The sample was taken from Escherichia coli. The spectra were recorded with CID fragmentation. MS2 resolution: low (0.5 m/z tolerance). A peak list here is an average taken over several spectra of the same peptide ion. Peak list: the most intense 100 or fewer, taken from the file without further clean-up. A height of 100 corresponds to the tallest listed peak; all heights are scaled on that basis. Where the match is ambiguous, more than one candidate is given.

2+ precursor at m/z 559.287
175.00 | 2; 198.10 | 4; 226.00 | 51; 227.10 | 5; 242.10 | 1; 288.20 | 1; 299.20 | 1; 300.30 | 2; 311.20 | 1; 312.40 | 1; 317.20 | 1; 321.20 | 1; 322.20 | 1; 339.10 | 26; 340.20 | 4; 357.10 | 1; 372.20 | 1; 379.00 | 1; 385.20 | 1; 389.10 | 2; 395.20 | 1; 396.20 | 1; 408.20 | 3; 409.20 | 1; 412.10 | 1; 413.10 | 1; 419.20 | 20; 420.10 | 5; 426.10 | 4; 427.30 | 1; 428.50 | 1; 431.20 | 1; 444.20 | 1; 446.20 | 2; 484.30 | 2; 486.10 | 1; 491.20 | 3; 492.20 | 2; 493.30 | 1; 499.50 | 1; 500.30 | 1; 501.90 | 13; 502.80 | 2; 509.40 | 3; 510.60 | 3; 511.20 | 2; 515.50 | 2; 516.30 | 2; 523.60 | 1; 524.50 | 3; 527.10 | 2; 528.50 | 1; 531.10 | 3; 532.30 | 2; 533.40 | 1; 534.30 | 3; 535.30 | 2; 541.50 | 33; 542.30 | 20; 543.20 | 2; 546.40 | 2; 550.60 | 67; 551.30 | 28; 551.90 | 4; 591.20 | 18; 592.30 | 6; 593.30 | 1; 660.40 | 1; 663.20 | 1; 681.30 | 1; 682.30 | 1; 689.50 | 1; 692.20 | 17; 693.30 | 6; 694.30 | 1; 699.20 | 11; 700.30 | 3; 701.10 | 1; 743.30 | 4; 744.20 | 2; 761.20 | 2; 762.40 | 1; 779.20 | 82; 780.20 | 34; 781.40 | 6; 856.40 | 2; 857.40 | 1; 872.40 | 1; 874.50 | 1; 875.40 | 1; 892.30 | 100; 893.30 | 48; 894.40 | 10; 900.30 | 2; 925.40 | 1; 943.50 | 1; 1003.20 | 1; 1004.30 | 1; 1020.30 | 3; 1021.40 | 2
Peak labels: 175.00: y1 +R, 419.20: y3 +ML, 534.30: y4 +D, 591.20: y5 +G, 692.20: y6 +T, 779.20: y7 +S, 892.30: y8 +I, 1020.30: y9 +Q, 510.60: y9++, 226.00: b2 +PQ, 339.10: b3 +I, 426.10: b4 +S, 699.20: b7 +TGD, 501.90: y9-H2O++, 408.20: b4-H2O, 198.10: a2, 550.60: prec-H2O++, 409.20: b4-H2O iso1, 420.10: y3 iso1, 427.30: b4 iso1, 592.30: y5 iso1, 693.30: y6 iso1, 700.30: b7 iso1, 780.20: y7 iso1, 893.30: y8 iso1
Peptide: PQISTGDMLR (near certain)
Intensity explained: 72%
Cleavages seen: 8 of 9
Residues the ladder does not order: M8-L9